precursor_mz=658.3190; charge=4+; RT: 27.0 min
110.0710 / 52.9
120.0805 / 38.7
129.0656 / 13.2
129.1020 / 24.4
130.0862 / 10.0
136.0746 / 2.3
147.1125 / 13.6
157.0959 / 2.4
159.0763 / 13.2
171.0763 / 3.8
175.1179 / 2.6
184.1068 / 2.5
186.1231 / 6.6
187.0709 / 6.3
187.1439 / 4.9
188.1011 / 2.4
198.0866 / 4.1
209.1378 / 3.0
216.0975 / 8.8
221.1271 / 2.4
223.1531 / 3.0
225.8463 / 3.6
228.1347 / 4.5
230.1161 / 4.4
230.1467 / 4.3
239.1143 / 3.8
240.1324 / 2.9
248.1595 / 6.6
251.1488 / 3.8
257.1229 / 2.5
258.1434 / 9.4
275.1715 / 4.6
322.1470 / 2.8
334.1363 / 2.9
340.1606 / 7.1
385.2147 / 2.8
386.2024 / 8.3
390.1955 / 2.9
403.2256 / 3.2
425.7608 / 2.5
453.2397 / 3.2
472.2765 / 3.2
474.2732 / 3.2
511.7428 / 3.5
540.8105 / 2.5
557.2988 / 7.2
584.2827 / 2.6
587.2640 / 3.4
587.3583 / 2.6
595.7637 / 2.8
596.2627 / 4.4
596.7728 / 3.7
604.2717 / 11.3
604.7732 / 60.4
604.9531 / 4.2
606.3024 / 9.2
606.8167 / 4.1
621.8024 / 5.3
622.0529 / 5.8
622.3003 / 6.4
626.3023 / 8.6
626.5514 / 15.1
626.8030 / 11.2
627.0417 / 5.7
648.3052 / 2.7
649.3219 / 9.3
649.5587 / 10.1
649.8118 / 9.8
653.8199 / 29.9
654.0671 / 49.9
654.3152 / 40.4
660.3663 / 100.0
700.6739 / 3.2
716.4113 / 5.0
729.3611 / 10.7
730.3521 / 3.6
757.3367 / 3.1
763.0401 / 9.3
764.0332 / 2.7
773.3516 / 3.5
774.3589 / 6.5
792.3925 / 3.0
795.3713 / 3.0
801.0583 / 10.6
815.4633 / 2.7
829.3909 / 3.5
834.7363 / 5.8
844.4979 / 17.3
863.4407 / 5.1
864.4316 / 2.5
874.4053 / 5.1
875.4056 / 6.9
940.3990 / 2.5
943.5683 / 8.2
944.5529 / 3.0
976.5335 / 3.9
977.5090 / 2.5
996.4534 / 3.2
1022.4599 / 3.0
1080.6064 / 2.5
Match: GATNTSNGDTKENEMHVGSLLNGRK
Confidence in the match: high
Modified residues: none | Calculated monoisotopic mass: 2629.2514 Da | Precursor mass error: -1.7 ppm | Share of listed intensity explained: 42% | Bond coverage: 11 of 24 | Precursor neutral mass: 2629.247 Da
Annotated peaks: Imm-H at 110.07, b2 at 129.07, y1-H2O at 129.10, y1-NH3 at 130.09, y1 at 147.11, b3 at 230.12, GSL-H2O internal at 240.13, GSL internal at 258.14, y4 at 474.27, y10++ at 540.81, y5 at 587.36, b17+++ at 596.26, y23++++ at 626.30, y23++++ isotope at 626.55, y23++++ 2nd isotope at 626.80, p-H2O++++ at 653.82, p-NH3++++ at 654.07, p-NH3++++ isotope at 654.32, y20+++ at 729.36, y21+++ at 763.04, y14++ at 792.39, y22+++ at 801.06, y23+++ at 834.74, y8 at 844.50, y9 at 943.57, b20++ at 1022.46, y10 at 1080.61

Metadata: The sample is from Homo sapiens. The protease used was trypsin. The instrument was Q Exactive, and the fragmentation method was HCD.